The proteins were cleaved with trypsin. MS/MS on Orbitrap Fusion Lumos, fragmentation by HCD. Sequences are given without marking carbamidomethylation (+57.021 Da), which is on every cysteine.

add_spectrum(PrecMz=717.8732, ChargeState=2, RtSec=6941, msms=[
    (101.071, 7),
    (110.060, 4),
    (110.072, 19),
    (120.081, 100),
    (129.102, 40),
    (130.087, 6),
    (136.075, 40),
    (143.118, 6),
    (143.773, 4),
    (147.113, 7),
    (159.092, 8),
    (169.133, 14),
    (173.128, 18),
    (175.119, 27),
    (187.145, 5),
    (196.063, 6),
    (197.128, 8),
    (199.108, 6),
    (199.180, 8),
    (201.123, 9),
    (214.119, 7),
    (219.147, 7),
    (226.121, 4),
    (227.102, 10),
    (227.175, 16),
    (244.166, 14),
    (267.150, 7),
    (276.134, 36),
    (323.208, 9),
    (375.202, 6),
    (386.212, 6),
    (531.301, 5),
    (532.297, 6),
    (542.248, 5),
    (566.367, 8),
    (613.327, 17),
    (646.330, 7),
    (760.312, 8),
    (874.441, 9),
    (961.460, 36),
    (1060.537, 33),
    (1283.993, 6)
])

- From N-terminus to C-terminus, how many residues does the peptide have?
  13 residues in total.

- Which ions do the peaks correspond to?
  101.071: a2
120.081: immonium F
159.092: immonium W
173.128: int SL-CO
175.119: y1
201.123: int SL
276.134: b3
375.202: b4
531.301: y4
646.330: y5
874.441: y7
961.460: b10
1060.537: y9

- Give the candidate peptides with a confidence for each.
  GAFVVSLDDGWIR
Assignment confidence: 0.99

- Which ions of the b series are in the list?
  b3, b4 and b10.

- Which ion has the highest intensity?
  m/z 120.081 is assigned as immonium F, that is, the immonium ion of phenylalanine.

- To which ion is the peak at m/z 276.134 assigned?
  The ion at m/z 276.134 is b3, corresponding to the first 3 residues (GAF), charge 1+.

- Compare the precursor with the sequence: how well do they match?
  Error +1.1 ppm vs. calculated m/z 717.8724.